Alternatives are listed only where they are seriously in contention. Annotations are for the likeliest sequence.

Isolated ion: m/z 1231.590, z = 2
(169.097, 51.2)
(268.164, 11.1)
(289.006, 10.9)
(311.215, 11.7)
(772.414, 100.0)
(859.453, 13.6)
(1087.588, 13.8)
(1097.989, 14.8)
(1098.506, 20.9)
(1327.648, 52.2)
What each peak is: 772.414 [y7]; 859.453 [y8]; 1327.648 [y12]; 169.097 [b2]; 268.164 [b3]
Proposed peptides: {"APVPSTC(cam)SSTFPEELSPPSHQAK(+8)": 0.60}
Neutral mass: 2461.165 Da

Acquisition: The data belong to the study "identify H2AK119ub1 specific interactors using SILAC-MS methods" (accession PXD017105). The biological source of the sample is Homo sapiens. The protein sample was treated with trypsin for digestion. For these measurements the instrument was Q Exactive and fragmentation was done by HCD.